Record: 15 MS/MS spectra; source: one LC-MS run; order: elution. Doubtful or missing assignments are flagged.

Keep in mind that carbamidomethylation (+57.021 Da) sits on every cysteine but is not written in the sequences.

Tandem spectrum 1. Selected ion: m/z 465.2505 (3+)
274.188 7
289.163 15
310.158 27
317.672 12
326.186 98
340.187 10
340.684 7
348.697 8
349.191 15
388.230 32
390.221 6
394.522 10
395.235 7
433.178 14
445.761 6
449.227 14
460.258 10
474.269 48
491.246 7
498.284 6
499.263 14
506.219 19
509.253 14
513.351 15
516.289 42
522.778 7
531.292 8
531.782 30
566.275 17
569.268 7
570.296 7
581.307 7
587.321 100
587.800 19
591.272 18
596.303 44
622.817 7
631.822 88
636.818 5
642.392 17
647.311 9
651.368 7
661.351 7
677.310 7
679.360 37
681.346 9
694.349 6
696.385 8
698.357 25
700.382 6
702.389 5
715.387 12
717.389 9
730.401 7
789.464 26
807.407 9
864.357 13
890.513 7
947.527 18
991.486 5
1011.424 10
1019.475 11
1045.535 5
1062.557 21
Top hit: GPK(bio)GLQAQNVR (highly likely)
Modifications: biotinylation on K3; Monoisotopic mass: 1392.7296 Da; Explained intensity: 30%; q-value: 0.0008; Residues the ladder does not order: G1-K3, V10-R11
Peaks accounted for:
274.188 7 y2
289.163 15 ?
310.158 27 ?
317.672 12 ?
326.186 98 ?
340.187 10 b5++
340.684 7 ?
348.697 8 ?
349.191 15 ?
388.230 32 y3
390.221 6 ?
394.522 10 ?
395.235 7 ?
433.178 14 ?
445.761 6 ?
449.227 14 ?
460.258 10 ?
474.269 48 ?
491.246 7 b3-H2O
498.284 6 ?
499.263 14 y4-NH3
506.219 19 ?
509.253 14 b3
513.351 15 ?
516.289 42 y4
522.778 7 ?
531.292 8 ?
531.782 30 ?
566.275 17 b4
569.268 7 ?
570.296 7 y5-NH3
581.307 7 ?
587.321 100 y5
587.800 19 ?
591.272 18 ?
596.303 44 ?
622.817 7 ?
631.822 88 ?
636.818 5 ?
642.392 17 ?
647.311 9 ?
651.368 7 a5
661.351 7 b5-H2O
677.310 7 ?
679.360 37 b5
681.346 9 ?
694.349 6 ?
696.385 8 ?
698.357 25 y6-NH3
700.382 6 ?
702.389 5 ?
715.387 12 y6
717.389 9 ?
730.401 7 ?
789.464 26 ?
807.407 9 ?
864.357 13 ?
890.513 7 ?
947.527 18 ?
991.486 5 ?
1011.424 10 ?
1019.475 11 ?
1045.535 5 ?
1062.557 21 ?

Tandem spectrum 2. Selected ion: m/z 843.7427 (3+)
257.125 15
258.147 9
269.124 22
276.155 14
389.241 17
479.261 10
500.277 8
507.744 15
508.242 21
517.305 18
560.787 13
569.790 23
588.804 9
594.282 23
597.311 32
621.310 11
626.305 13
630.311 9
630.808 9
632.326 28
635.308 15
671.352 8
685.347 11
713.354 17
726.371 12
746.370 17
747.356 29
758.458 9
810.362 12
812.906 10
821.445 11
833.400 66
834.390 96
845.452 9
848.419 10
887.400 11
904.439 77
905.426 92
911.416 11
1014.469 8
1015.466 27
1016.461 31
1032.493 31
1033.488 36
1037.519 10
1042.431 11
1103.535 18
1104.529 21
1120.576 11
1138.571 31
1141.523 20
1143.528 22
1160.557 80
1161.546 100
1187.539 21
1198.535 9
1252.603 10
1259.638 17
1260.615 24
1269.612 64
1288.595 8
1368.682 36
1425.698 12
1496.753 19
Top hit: VKPGNPLDTDTMVGAQASN(deam)DQLEK (highly likely)
Modifications: deamidation on N19; Monoisotopic mass: 2528.2064 Da; Explained intensity: 64%; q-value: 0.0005; Protein match: Aldehyde dehydrogenase (BHS09_25285, A0AAE6G2X8); Residues the ladder does not order: V1-D8, T9-D10, E23-K24
Peaks accounted for:
257.125 15 internal GAQ
258.147 9 y2-H2O
269.124 22 internal PGN
276.155 14 y2
389.241 17 y3
479.261 10 b5-NH3
500.277 8 y4-NH3
507.744 15 ?
508.242 21 y9-H2O++
517.305 18 y4
560.787 13 b11-H2O++
569.790 23 b11++
588.804 9 ?
594.282 23 ?
597.311 32 ?
621.310 11 ?
626.305 13 b12-H2O++
630.311 9 ?
630.808 9 y12++
632.326 28 y5
635.308 15 b12++
671.352 8 ?
685.347 11 ?
713.354 17 b14++
726.371 12 ?
746.370 17 ?
747.356 29 y6
758.458 9 ?
810.362 12 ?
812.906 10 b16++
821.445 11 b8
833.400 66 ?
834.390 96 y7
845.452 9 ?
848.419 10 b17++
887.400 11 y8-H2O
904.439 77 ?
905.426 92 y8
911.416 11 ?
1014.469 8 ?
1015.466 27 y9-H2O
1016.461 31 y9-NH3
1032.493 31 ?
1033.488 36 y9
1037.519 10 b10
1042.431 11 ?
1103.535 18 ?
1104.529 21 y10
1120.576 11 b11-H2O
1138.571 31 b11
1141.523 20 ?
1143.528 22 y11-H2O
1160.557 80 ?
1161.546 100 y11
1187.539 21 ?
1198.535 9 ?
1252.603 10 b12-NH3
1259.638 17 ?
1260.615 24 y12
1269.612 64 b12
1288.595 8 ?
1368.682 36 b13
1425.698 12 b14
1496.753 19 b15

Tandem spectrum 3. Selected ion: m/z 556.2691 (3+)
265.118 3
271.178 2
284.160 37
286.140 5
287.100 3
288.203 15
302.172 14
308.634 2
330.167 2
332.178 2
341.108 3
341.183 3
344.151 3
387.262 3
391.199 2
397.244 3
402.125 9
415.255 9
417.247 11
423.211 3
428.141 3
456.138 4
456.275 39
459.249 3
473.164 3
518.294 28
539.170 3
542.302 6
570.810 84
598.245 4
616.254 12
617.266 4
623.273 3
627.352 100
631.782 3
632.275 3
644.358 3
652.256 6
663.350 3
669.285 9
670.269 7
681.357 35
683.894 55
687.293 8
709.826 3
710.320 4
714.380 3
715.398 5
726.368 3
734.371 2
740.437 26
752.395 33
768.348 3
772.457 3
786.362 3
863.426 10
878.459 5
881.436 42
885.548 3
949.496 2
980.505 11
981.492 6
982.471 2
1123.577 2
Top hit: TIN(deam)GNDAVEAYTELR (highly likely)
Modifications: deamidation on N3; Monoisotopic mass: 1665.7846 Da; Explained intensity: 37%; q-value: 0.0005; Residues the ladder does not order: T1-N3, G4-D6, L14-R15
Peaks accounted for:
265.118 3 ?
271.178 2 y2-NH3
284.160 37 ?
286.140 5 internal IN(deam)G
287.100 3 internal N(deam)GN
288.203 15 y2
302.172 14 a3
308.634 2 ?
330.167 2 b3
332.178 2 y5-H2O++
341.108 3 ?
341.183 3 y5++
344.151 3 ?
387.262 3 ?
391.199 2 ?
397.244 3 ?
402.125 9 internal N(deam)GND
415.255 9 ?
417.247 11 y3
423.211 3 ?
428.141 3 ?
456.138 4 ?
456.275 39 ?
459.249 3 ?
473.164 3 ?
518.294 28 y4
539.170 3 ?
542.302 6 ?
570.810 84 ?
598.245 4 b6-H2O
616.254 12 b6
617.266 4 ?
623.273 3 ?
627.352 100 ?
631.782 3 ?
632.275 3 ?
644.358 3 ?
652.256 6 ?
663.350 3 y5-H2O
669.285 9 b7-H2O
670.269 7 b7-NH3
681.357 35 y5
683.894 55 ?
687.293 8 b7
709.826 3 ?
710.320 4 ?
714.380 3 ?
715.398 5 ?
726.368 3 ?
734.371 2 ?
740.437 26 ?
752.395 33 y6
768.348 3 b8-H2O
772.457 3 ?
786.362 3 b8
863.426 10 y7-H2O
878.459 5 ?
881.436 42 y7
885.548 3 ?
949.496 2 ?
980.505 11 y8
981.492 6 ?
982.471 2 ?
1123.577 2 ?

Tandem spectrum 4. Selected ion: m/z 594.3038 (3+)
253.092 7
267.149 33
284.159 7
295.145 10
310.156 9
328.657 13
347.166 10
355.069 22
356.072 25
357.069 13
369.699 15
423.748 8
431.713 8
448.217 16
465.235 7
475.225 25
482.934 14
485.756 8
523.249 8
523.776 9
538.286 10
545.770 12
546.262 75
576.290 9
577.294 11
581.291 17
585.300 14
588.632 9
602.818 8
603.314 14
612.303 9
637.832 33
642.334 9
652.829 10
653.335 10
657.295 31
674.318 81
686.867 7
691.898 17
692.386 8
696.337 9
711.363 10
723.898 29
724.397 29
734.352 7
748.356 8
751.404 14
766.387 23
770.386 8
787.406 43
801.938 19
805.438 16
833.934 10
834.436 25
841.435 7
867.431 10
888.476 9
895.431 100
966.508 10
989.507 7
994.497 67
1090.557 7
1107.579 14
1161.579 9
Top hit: LRFEGYEVLQAQDGR (almost certain)
Modifications: none; Monoisotopic mass: 1779.8904 Da; Explained intensity: 47%; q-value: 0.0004; Residues the ladder does not order: L1-Y6, D13-R15
Peaks accounted for:
253.092 7 ?
267.149 33 ?
284.159 7 ?
295.145 10 ?
310.156 9 ?
328.657 13 y6-H2O++
347.166 10 y3
355.069 22 ?
356.072 25 ?
357.069 13 ?
369.699 15 ?
423.748 8 ?
431.713 8 ?
448.217 16 b7++
465.235 7 ?
475.225 25 y4
482.934 14 ?
485.756 8 ?
523.249 8 ?
523.776 9 ?
538.286 10 ?
545.770 12 ?
546.262 75 y5
576.290 9 ?
577.294 11 ?
581.291 17 ?
585.300 14 ?
588.632 9 precursor-NH3+++
602.818 8 ?
603.314 14 ?
612.303 9 ?
637.832 33 ?
642.334 9 ?
652.829 10 ?
653.335 10 ?
657.295 31 y6-NH3
674.318 81 y6
686.867 7 ?
691.898 17 ?
692.386 8 ?
696.337 9 ?
711.363 10 ?
723.898 29 ?
724.397 29 ?
734.352 7 ?
748.356 8 ?
751.404 14 ?
766.387 23 b6
770.386 8 y7-NH3
787.406 43 y7
801.938 19 ?
805.438 16 ?
833.934 10 ?
834.436 25 ?
841.435 7 ?
867.431 10 a7
888.476 9 ?
895.431 100 b7
966.508 10 a8
989.507 7 ?
994.497 67 b8
1090.557 7 b9-NH3
1107.579 14 b9
1161.579 9 ?

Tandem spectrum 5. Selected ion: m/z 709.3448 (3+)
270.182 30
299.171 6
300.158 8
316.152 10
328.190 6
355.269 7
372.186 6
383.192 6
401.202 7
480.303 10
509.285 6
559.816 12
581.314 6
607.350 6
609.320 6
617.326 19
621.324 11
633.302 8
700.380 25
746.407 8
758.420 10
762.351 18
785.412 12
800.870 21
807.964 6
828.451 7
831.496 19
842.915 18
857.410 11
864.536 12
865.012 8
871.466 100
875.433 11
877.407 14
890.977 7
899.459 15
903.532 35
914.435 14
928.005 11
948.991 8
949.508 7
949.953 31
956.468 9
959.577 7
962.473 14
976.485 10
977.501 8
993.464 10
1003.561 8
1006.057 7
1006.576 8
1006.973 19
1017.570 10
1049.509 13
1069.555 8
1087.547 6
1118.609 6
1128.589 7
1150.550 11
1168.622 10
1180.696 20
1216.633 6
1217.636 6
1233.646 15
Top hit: unknown

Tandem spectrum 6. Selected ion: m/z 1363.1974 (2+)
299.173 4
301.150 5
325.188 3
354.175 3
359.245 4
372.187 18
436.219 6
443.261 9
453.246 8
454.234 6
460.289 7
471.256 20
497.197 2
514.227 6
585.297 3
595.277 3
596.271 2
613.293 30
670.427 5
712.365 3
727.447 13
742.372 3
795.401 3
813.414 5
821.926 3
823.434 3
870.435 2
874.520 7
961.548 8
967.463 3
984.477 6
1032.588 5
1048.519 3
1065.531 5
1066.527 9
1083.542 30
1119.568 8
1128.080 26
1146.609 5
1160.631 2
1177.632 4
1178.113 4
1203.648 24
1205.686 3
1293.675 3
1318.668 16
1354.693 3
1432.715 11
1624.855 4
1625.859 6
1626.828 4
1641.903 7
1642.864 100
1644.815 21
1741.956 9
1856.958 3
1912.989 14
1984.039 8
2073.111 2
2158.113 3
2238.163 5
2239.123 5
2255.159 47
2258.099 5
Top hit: ATAQVPSSAGNVPINN(deam)GNASFGPITLAR (almost certain)
Modifications: deamidation on N16; Monoisotopic mass: 2724.3831 Da; Explained intensity: 80%; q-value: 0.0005; Residues the ladder does not order: A1-Q4, P13-I14, P23-I24, L26-R28
Peaks accounted for:
299.173 4 internal AQV
301.150 5 internal TAQ
325.188 3 internal QVP
354.175 3 b4-H2O
359.245 4 y3
372.187 18 b4
436.219 6 ?
443.261 9 y4-NH3
453.246 8 b5-H2O
454.234 6 b5-NH3
460.289 7 y4
471.256 20 b5
497.197 2 ?
514.227 6 internal PSSAGN
585.297 3 ?
595.277 3 ?
596.271 2 ?
613.293 30 ?
670.427 5 y6
712.365 3 ?
727.447 13 y7
742.372 3 b8
795.401 3 b9-H2O
813.414 5 b9
821.926 3 y16++
823.434 3 ?
870.435 2 b10
874.520 7 y8
961.548 8 y9
967.463 3 b11-NH3
984.477 6 b11
1032.588 5 y10
1048.519 3 ?
1065.531 5 b12-H2O
1066.527 9 b12-NH3
1083.542 30 b12
1119.568 8 y23-NH3++
1128.080 26 y23++
1146.609 5 y11
1160.631 2 ?
1177.632 4 ?
1178.113 4 ?
1203.648 24 y12
1205.686 3 ?
1293.675 3 b14
1318.668 16 y13
1354.693 3 precursor-NH3++
1432.715 11 y14
1624.855 4 y16-H2O
1625.859 6 y16-NH3
1626.828 4 ?
1641.903 7 ?
1642.864 100 y16
1644.815 21 ?
1741.956 9 y17
1856.958 3 ?
1912.989 14 y19
1984.039 8 y20
2073.111 2 ?
2158.113 3 y22
2238.163 5 ?
2239.123 5 ?
2255.159 47 y23
2258.099 5 ?

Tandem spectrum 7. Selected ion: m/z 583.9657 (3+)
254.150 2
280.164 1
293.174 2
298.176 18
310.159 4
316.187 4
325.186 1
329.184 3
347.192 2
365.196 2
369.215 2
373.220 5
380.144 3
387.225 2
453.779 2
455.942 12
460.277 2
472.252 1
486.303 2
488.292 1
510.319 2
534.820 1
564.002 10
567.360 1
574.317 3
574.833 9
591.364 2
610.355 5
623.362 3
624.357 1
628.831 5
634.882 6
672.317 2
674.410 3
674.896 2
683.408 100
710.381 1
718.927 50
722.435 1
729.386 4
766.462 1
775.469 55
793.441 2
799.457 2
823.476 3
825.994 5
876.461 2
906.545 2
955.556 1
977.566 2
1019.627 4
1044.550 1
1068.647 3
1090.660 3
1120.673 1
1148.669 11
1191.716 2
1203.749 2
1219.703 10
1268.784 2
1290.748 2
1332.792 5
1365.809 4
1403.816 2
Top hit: unassigned

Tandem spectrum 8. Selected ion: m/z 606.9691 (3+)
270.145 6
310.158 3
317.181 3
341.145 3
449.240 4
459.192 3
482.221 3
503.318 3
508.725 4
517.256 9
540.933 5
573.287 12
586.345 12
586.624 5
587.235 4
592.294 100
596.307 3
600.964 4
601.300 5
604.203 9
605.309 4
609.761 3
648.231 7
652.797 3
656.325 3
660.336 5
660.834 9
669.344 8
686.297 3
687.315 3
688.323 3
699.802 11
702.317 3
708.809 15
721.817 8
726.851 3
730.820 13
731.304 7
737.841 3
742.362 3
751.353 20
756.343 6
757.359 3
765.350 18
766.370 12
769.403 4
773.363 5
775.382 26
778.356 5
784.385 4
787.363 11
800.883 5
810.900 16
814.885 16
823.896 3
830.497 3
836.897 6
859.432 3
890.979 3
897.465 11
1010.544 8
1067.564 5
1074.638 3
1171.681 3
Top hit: no peptide assigned

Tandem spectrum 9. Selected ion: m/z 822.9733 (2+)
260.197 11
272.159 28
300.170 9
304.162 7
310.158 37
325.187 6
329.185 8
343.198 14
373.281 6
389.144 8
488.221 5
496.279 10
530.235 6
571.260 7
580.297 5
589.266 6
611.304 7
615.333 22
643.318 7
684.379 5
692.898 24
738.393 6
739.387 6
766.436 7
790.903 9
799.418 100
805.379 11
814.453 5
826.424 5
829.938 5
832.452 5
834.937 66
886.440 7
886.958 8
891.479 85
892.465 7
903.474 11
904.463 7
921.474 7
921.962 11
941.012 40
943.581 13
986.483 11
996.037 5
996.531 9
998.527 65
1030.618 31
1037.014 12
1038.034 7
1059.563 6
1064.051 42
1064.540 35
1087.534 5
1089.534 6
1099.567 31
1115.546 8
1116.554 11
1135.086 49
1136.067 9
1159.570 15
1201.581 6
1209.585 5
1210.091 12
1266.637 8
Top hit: LFK(bio)SGADTLLIIK (about even)
Peaks accounted for:
260.197 11 y2
272.159 28 ?
300.170 9 ?
304.162 7 ?
310.158 37 ?
325.187 6 ?
329.185 8 ?
343.198 14 ?
373.281 6 y3
389.144 8 ?
488.221 5 ?
496.279 10 ?
530.235 6 ?
571.260 7 ?
580.297 5 b9++
589.266 6 ?
611.304 7 ?
615.333 22 b3
643.318 7 ?
684.379 5 b11-H2O++
692.898 24 y11++
738.393 6 ?
739.387 6 ?
766.436 7 y12++
790.903 9 ?
799.418 100 ?
805.379 11 ?
814.453 5 precursor-NH3++
826.424 5 ?
829.938 5 ?
832.452 5 ?
834.937 66 ?
886.440 7 ?
886.958 8 ?
891.479 85 ?
892.465 7 ?
903.474 11 ?
904.463 7 ?
921.474 7 ?
921.962 11 ?
941.012 40 ?
943.581 13 y9
986.483 11 ?
996.037 5 ?
996.531 9 ?
998.527 65 ?
1030.618 31 y10
1037.014 12 ?
1038.034 7 ?
1059.563 6 ?
1064.051 42 ?
1064.540 35 ?
1087.534 5 ?
1089.534 6 ?
1099.567 31 ?
1115.546 8 ?
1116.554 11 ?
1135.086 49 ?
1136.067 9 ?
1159.570 15 b9
1201.581 6 ?
1209.585 5 ?
1210.091 12 ?
1266.637 8 ?

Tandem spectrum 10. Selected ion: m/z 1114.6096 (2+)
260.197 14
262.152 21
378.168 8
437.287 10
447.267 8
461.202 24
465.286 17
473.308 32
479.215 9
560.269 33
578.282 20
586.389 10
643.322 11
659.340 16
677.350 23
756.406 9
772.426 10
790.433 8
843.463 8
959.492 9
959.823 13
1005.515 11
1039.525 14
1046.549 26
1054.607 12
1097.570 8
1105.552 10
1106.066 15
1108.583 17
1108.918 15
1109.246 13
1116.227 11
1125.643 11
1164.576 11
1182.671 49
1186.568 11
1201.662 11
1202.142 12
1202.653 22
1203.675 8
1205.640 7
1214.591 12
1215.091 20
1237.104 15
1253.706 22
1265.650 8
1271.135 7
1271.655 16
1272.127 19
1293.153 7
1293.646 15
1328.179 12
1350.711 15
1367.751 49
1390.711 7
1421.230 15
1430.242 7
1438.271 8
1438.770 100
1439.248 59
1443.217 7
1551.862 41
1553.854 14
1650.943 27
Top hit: TEFTVVLANAGANK(bio)INVIK (highly likely)
Modifications: biotinylation on K14; Monoisotopic mass: 2227.2035 Da; Explained intensity: 51%; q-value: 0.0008; Protein match: Large ribosomal subunit protein bL12 (rplL, Q1D7U4); Residues the ladder does not order: T1-F3, N13-K14, N16-V17, I18-K19
Peaks accounted for:
260.197 14 y2
262.152 21 ?
378.168 8 b3
437.287 10 ?
447.267 8 ?
461.202 24 b4-H2O
465.286 17 ?
473.308 32 y4
479.215 9 b4
560.269 33 b5-H2O
578.282 20 b5
586.389 10 y5
643.322 11 ?
659.340 16 b6-H2O
677.350 23 b6
756.406 9 ?
772.426 10 b7-H2O
790.433 8 b7
843.463 8 b8-H2O
959.492 9 ?
959.823 13 ?
1005.515 11 ?
1039.525 14 ?
1046.549 26 b10
1054.607 12 y7
1097.570 8 ?
1105.552 10 ?
1106.066 15 ?
1108.583 17 ?
1108.918 15 ?
1109.246 13 ?
1116.227 11 ?
1125.643 11 y8
1164.576 11 ?
1182.671 49 y9
1186.568 11 ?
1201.662 11 ?
1202.142 12 ?
1202.653 22 ?
1203.675 8 ?
1205.640 7 ?
1214.591 12 ?
1215.091 20 ?
1237.104 15 ?
1253.706 22 y10
1265.650 8 ?
1271.135 7 ?
1271.655 16 ?
1272.127 19 ?
1293.153 7 ?
1293.646 15 ?
1328.179 12 ?
1350.711 15 y11-NH3
1367.751 49 y11
1390.711 7 ?
1421.230 15 ?
1430.242 7 ?
1438.271 8 ?
1438.770 100 y12
1439.248 59 ?
1443.217 7 ?
1551.862 41 y13
1553.854 14 ?
1650.943 27 y14

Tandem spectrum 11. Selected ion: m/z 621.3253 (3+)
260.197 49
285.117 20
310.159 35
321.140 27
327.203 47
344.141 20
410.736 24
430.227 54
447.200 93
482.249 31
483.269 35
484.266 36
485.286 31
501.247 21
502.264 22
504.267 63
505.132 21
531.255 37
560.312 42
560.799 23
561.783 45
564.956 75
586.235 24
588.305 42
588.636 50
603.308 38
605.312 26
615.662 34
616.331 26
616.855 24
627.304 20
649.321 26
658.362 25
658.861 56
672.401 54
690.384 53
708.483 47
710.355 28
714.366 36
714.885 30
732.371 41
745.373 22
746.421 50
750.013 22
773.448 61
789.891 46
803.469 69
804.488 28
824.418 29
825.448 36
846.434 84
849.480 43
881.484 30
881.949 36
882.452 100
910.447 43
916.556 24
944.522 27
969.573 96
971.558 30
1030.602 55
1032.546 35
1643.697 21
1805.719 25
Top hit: VALDDILDPVTGEVLVR with a calcium ion in place of two protons (+37.947 Da); the site is not settled (highly likely)
Protein match: DNA-directed RNA polymerase subunit beta' (rpoC, Q1D7U2)
Peaks accounted for:
260.197 49 ?
285.117 20 ?
310.159 35 ?
321.140 27 ?
327.203 47 ?
344.141 20 ?
410.736 24 ?
430.227 54 ?
447.200 93 ?
482.249 31 ?
483.269 35 ?
484.266 36 ?
485.286 31 y9++
501.247 21 ?
502.264 22 ?
504.267 63 ?
505.132 21 ?
531.255 37 ?
560.312 42 ?
560.799 23 ?
561.783 45 y10++
564.956 75 ?
586.235 24 ?
588.305 42 y16+++
588.636 50 y16+++ 13C
603.308 38 ?
605.312 26 ?
615.662 34 ?
616.331 26 ?
616.855 24 ?
627.304 20 ?
649.321 26 ?
658.362 25 ?
658.861 56 ?
672.401 54 y6
690.384 53 ?
708.483 47 ?
710.355 28 ?
714.366 36 ?
714.885 30 ?
732.371 41 y13++
745.373 22 ?
746.421 50 ?
750.013 22 ?
773.448 61 y7
789.891 46 y14++
803.469 69 ?
804.488 28 ?
824.418 29 ?
825.448 36 ?
846.434 84 y15++
849.480 43 ?
881.484 30 ?
881.949 36 y16++
882.452 100 ?
910.447 43 ?
916.556 24 ?
944.522 27 ?
969.573 96 y9
971.558 30 ?
1030.602 55 ?
1032.546 35 ?
1643.697 21 ?
1805.719 25 ?

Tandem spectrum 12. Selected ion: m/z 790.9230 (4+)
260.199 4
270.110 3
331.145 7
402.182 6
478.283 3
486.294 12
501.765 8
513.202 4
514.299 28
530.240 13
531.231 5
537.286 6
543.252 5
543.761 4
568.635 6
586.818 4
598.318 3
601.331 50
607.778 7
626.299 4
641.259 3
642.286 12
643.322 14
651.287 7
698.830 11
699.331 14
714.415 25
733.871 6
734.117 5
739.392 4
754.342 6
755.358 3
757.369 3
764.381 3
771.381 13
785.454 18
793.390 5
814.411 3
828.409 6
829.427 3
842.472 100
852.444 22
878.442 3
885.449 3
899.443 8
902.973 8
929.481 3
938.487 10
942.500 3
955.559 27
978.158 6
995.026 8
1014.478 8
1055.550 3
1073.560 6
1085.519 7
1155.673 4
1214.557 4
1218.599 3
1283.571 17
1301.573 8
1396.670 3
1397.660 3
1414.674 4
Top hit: LQDQLFTVGAVLATPEGTK(bio)ASAHIPELK (less likely)
Peaks accounted for:
260.199 4 y2
270.110 3 ?
331.145 7 ?
402.182 6 ?
478.283 3 ?
486.294 12 y4
501.765 8 ?
513.202 4 ?
514.299 28 ?
530.240 13 ?
531.231 5 ?
537.286 6 ?
543.252 5 ?
543.761 4 ?
568.635 6 y14+++
586.818 4 ?
598.318 3 b5
601.331 50 ?
607.778 7 ?
626.299 4 ?
641.259 3 ?
642.286 12 ?
643.322 14 ?
651.287 7 ?
698.830 11 ?
699.331 14 ?
714.415 25 ?
733.871 6 ?
734.117 5 ?
739.392 4 y12++
754.342 6 ?
755.358 3 ?
757.369 3 ?
764.381 3 ?
771.381 13 ?
785.454 18 ?
793.390 5 ?
814.411 3 ?
828.409 6 b7-H2O
829.427 3 ?
842.472 100 ?
852.444 22 y14++
878.442 3 ?
885.449 3 ?
899.443 8 ?
902.973 8 y15++
929.481 3 y16-H2O++
938.487 10 y16++
942.500 3 ?
955.559 27 ?
978.158 6 ?
995.026 8 y17++
1014.478 8 ?
1055.550 3 b10-H2O
1073.560 6 b10
1085.519 7 ?
1155.673 4 ?
1214.557 4 ?
1218.599 3 ?
1283.571 17 ?
1301.573 8 ?
1396.670 3 ?
1397.660 3 ?
1414.674 4 ?

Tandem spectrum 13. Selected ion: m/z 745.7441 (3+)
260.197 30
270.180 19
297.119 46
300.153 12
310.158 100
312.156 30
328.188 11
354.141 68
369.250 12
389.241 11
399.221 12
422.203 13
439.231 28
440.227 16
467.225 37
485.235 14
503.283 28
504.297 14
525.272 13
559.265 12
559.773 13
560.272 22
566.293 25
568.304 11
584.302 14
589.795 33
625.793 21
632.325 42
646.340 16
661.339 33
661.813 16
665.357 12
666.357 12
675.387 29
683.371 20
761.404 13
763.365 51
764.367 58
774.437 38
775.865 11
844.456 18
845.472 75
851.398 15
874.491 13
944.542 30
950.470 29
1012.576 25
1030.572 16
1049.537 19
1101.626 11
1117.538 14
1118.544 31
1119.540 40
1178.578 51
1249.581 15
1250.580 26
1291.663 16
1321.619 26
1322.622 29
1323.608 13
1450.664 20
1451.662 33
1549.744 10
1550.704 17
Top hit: DTNQLHAAVVELVALDNATIK (highly likely)
Modifications: none; Monoisotopic mass: 2234.1907 Da; Explained intensity: 28%; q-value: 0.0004; Residues the ladder does not order: D1-A8, L15-T19, I20-K21
Peaks accounted for:
260.197 30 y2
270.180 19 internal AVV
297.119 46 ?
300.153 12 internal ALD
310.158 100 ?
312.156 30 ?
328.188 11 internal VVE
354.141 68 ?
369.250 12 ?
389.241 11 ?
399.221 12 internal AVVE
422.203 13 ?
439.231 28 ?
440.227 16 ?
467.225 37 b9-NH3++
485.235 14 ?
503.283 28 ?
504.297 14 ?
525.272 13 b10++
559.265 12 ?
559.773 13 ?
560.272 22 ?
566.293 25 ?
568.304 11 ?
584.302 14 ?
589.795 33 b11++
625.793 21 ?
632.325 42 ?
646.340 16 b12++
661.339 33 ?
661.813 16 ?
665.357 12 ?
666.357 12 ?
675.387 29 ?
683.371 20 ?
761.404 13 ?
763.365 51 ?
764.367 58 ?
774.437 38 y7
775.865 11 ?
844.456 18 ?
845.472 75 y8
851.398 15 b8
874.491 13 ?
944.542 30 y9
950.470 29 b9
1012.576 25 ?
1030.572 16 ?
1049.537 19 b10
1101.626 11 ?
1117.538 14 ?
1118.544 31 ?
1119.540 40 ?
1178.578 51 b11
1249.581 15 ?
1250.580 26 ?
1291.663 16 b12
1321.619 26 ?
1322.622 29 ?
1323.608 13 ?
1450.664 20 ?
1451.662 33 ?
1549.744 10 ?
1550.704 17 ?

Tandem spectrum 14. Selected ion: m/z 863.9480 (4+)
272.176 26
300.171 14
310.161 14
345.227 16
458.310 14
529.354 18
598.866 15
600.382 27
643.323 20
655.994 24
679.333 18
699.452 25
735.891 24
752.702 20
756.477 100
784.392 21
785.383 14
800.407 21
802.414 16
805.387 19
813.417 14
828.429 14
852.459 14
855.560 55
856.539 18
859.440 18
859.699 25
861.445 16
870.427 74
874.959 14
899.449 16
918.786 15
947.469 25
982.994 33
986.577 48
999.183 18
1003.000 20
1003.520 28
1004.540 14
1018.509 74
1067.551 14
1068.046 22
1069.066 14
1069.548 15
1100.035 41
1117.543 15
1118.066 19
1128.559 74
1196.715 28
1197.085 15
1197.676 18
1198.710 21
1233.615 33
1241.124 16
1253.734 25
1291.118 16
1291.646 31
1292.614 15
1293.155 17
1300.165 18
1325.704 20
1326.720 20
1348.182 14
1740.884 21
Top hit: IAEAHRLEHPAENVGDPGAAYGPLMVGVAALGLR selected as M+1 (highly likely)
Modifications: none; Monoisotopic mass: 3450.7830 Da; Explained intensity: 49%; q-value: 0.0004; Protein match: Beta-ketoacyl synthase N-terminal domain-containing protein (MXAN_2097, Q1DAJ8); Residues the ladder does not order: I1-V14, G15-D16, P17-G18, P23-L24, M25-V26, G32-R34
Peaks accounted for:
272.176 26 ?
300.171 14 ?
310.161 14 ?
345.227 16 y3
458.310 14 y4
529.354 18 y5
598.866 15 y12++
600.382 27 y6
643.323 20 ?
655.994 24 ?
679.333 18 b20+++
699.452 25 y7
735.891 24 ?
752.702 20 b22+++
756.477 100 y8
784.392 21 b14++
785.383 14 ?
800.407 21 ?
802.414 16 ?
805.387 19 ?
813.417 14 ?
828.429 14 ?
852.459 14 ?
855.560 55 ?
856.539 18 ?
859.440 18 precursor-NH3++++
859.699 25 ?
861.445 16 ?
870.427 74 b16++
874.959 14 ?
899.449 16 b26+++
918.786 15 ?
947.469 25 b18++
982.994 33 b19++
986.577 48 y10
999.183 18 ?
1003.000 20 ?
1003.520 28 ?
1004.540 14 ?
1018.509 74 b20++
1067.551 14 ?
1068.046 22 ?
1069.066 14 ?
1069.548 15 ?
1100.035 41 b21++
1117.543 15 ?
1118.066 19 ?
1128.559 74 b22++
1196.715 28 y12
1197.085 15 ?
1197.676 18 ?
1198.710 21 ?
1233.615 33 b24++
1241.124 16 ?
1253.734 25 y13
1291.118 16 ?
1291.646 31 ?
1292.614 15 ?
1293.155 17 ?
1300.165 18 ?
1325.704 20 ?
1326.720 20 ?
1348.182 14 ?
1740.884 21 ?

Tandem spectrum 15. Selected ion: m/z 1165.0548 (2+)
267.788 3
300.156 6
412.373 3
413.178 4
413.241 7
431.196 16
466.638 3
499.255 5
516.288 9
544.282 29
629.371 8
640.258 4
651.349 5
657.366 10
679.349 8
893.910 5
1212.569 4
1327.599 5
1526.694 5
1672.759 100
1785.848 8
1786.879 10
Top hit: MLADLIPTFDTINMIGGEVEQ + a sodium ion in place of a proton (+21.982 Da) (site open) (about even)
Peaks accounted for:
267.788 3 ?
300.156 6 internal LAD
412.373 3 ?
413.178 4 ?
413.241 7 internal LADL
431.196 16 b4
466.638 3 ?
499.255 5 ?
516.288 9 a5
544.282 29 b5
629.371 8 a6
640.258 4 y6
651.349 5 ?
657.366 10 b6
679.349 8 ?
893.910 5 ?
1212.569 4 y11
1327.599 5 y12
1526.694 5 ?
1672.759 100 y15
1785.848 8 y16
1786.879 10 b17-NH3

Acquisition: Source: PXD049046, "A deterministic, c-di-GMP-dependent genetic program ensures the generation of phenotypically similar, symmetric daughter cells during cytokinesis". Origin (species): Myxococcus xanthus. The protease used was trypsin. Tandem mass spectra were obtained on Orbitrap Exploris 480 by means of HCD fragmentation.